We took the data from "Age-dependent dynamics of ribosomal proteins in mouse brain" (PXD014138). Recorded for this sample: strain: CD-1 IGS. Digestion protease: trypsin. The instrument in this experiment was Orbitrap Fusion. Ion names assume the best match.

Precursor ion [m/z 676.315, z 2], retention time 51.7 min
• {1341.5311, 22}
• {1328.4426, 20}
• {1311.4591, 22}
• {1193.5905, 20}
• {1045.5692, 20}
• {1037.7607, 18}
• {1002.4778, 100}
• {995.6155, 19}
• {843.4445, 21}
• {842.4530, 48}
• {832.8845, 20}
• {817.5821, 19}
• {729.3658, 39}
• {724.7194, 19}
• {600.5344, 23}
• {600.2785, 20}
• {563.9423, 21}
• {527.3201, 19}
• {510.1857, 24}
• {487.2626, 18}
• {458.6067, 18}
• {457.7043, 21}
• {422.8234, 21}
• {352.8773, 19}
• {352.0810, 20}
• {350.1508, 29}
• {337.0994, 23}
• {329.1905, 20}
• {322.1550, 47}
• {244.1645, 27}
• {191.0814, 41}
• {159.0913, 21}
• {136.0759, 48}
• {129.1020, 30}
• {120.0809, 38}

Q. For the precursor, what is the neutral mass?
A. Applying (m/z − 1.00728) × 2 yields 1350.615 Da.

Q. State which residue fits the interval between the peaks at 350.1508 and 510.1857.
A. A gap of 160.0349 fits cysteine (C) with carbamidomethylation, residue mass 160.0306.

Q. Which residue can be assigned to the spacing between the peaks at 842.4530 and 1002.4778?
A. The gap is 160.0248, which matches cysteine (C) with carbamidomethylation, residue mass 160.0306.

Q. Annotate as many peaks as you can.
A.
ion	m/z
y(3)+	329.1905
y(5)+	487.2626
y(7)+	729.3658
y(8)+	842.4530
y(9)+	1002.4778
b(2)+	350.1508
b(3)+	510.1857
a(2)+	322.1550
imm Y	136.0759
imm W	159.0913

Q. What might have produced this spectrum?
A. {"YWC(cam)LNQSAGPR": "99%"}

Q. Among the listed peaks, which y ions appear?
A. y3, y5, y7, y8 and y9.